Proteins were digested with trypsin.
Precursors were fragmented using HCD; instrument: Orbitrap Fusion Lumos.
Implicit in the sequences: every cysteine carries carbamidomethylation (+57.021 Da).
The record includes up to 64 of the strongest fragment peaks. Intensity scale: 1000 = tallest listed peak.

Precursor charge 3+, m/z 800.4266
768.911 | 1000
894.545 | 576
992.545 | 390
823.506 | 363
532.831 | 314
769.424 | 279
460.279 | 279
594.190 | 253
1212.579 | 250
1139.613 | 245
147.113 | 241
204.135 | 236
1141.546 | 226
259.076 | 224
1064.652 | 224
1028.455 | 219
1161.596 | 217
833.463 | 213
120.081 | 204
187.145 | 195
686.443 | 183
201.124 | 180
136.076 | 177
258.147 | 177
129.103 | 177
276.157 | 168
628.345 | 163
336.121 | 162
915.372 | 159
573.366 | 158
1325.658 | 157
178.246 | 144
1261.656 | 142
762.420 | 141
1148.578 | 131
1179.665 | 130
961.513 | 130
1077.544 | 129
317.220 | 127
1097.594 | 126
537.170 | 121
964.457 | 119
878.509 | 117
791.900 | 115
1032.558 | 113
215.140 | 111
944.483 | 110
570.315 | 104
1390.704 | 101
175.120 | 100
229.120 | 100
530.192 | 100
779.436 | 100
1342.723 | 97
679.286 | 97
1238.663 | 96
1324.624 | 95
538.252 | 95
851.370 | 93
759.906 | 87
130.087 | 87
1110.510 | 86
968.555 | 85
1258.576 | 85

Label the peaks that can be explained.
[(147.113, "y1+ +K"), (204.135, "y2+ +G"), (317.220, "y3+ +L"), (762.420, "y7+"), (833.463, "y8+ +A"), (961.513, "y9+ +Q"), (1032.558, "y10+ +A"), (1161.596, "y11+ +E"), (779.436, "b7+"), (878.509, "b8+ +V"), (992.545, "b9+ +N"), (1139.613, "b10+ +F"), (570.315, "b10++"), (1238.663, "b11+ +V"), (129.103, "y1-H2O+"), (130.087, "y1-NH3+"), (944.483, "y9-NH3+"), (968.555, "y10-CH4SO+"), (1097.594, "y11-CH4SO+"), (1390.704, "y13-NH3+"), (538.252, "int(PEPVD)"), (120.081, "immonium F")]

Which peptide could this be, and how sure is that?
#1 KLPEPVDVNFVEAQANM(+15.99)ALLGK (99%)

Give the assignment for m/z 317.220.
What appears at m/z 317.220 is y3+, namely the last 3 residues (LGK), charge 1+.

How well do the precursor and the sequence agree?
Theoretical m/z = 800.4262, thus error = +0.6 ppm.